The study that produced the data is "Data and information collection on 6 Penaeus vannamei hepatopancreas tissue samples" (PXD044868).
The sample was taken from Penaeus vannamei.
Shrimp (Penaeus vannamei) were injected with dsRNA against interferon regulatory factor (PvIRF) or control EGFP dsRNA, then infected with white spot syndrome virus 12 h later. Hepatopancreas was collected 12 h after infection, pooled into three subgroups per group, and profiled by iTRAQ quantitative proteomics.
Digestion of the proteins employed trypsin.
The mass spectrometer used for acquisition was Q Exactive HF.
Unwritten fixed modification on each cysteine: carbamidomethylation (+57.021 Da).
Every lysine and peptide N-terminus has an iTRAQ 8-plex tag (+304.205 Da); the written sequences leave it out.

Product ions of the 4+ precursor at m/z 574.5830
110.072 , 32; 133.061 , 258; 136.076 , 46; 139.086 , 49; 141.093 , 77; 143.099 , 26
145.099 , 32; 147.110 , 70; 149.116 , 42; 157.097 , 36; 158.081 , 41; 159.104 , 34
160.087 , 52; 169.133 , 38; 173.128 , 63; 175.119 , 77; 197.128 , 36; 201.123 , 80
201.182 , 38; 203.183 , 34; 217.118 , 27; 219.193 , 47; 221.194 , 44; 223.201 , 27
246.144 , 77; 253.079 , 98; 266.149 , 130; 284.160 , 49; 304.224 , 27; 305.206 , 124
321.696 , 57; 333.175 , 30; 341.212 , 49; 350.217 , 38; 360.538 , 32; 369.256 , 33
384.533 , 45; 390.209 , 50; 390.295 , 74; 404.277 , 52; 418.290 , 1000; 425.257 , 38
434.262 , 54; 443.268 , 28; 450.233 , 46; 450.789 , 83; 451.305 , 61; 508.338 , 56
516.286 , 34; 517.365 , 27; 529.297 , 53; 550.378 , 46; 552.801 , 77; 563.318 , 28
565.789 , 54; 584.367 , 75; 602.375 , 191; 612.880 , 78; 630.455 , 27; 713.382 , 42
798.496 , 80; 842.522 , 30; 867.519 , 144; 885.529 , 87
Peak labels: imm. Y at 136.076 | y1 at 175.119 | b1^2 at 369.256 | b2^2 at 450.789 | y4 at 516.286 | b5^2 at 612.880
Putative peptide: KYPINLAEEINVQR (doubtful, 30%)
Measured neutral mass: 2294.303 Da